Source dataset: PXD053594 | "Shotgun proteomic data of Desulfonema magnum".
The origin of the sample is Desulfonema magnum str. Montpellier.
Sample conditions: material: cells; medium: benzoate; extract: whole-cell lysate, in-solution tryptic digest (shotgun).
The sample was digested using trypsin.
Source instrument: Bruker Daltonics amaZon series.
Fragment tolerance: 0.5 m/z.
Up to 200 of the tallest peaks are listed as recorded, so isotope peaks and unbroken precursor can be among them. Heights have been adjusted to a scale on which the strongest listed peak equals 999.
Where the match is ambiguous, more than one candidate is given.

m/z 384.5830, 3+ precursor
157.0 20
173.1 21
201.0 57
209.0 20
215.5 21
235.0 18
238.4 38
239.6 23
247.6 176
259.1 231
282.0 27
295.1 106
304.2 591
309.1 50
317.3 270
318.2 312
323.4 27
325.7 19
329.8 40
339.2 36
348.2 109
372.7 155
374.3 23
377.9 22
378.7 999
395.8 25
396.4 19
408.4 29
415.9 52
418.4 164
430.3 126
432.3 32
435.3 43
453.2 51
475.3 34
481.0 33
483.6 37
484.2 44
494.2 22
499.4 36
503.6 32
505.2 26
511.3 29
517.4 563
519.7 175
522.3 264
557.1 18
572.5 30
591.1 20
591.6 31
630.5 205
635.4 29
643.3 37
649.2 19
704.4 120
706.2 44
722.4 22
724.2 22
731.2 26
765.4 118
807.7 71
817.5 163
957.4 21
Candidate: LAHSLLSLGLK
Confidence: very high
Formula: C53H94N14O14
Precursor mass error: +17.1 ppm
Intensity explained: 72%
Bonds covered: 7 of 10
Taxon: Desulfonema magnum
Peaks accounted for:
mz,ion
378.7,prec-H2O^3+
304.2,b3-H2O
517.4,y5
318.2,b6^2+
317.3,y3
522.3,b5
259.1,y5^2+
630.5,y6
519.7,y10^2+
418.4,b8^2+
817.5,b8-H2O
372.7,y7^2+
430.3,y4
704.4,b7-H2O
415.9,y8^2+
499.4,y5-H2O
635.4,b6
722.4,b7